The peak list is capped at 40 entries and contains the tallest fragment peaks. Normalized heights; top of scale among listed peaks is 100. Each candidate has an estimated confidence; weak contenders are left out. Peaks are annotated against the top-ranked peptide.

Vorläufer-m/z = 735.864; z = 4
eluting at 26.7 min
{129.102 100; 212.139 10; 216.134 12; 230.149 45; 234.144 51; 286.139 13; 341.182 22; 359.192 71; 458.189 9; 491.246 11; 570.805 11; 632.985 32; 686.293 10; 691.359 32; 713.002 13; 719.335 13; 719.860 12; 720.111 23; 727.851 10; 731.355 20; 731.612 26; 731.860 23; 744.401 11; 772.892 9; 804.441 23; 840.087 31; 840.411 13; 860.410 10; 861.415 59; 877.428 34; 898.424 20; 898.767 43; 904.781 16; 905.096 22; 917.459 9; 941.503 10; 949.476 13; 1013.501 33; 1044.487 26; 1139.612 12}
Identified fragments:
y2 +SK 234.144
y5 +GAE 491.246
y7 +SL 691.359
y8 +L 804.441
y9 +H 941.503
y11 +PT 1139.612
y17(3+) 632.985
y18(2+) +E 1013.501
y23(3+) 861.415
b2 +TK 230.149
b3 +E 359.192
b9 1044.487
b18(3+) 713.002
y1-H2O 129.102
y2-H2O 216.134
b2-H2O 212.139
b3-H2O 341.182
b8-NH3 898.424
prec-CH4SO(4+) 719.860
prec-H2O(4+) 731.355
prec-NH3(4+) 731.612
int. PSKEDE 686.293
prec-CH4SO(4+)+i 720.111
prec-NH3(4+)+i 731.860
Shortlist:
1. TKEPSKEDEPQQKEM[Oxidation]PTHLSLGAESK (probable)
PTMs: oxidation on M15
Theoretical neutral mass: 2939.4182 Da
Cleavages seen: 10 of 25
Residues whose order the peaks leave open: T1-K2, P4-D8, P10-M15, P16-T17, S20-L21, G22-E24, S25-K26

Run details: Taxon: Homo sapiens. The proteins underwent trypsin digestion. Fragment ions were generated by HCD.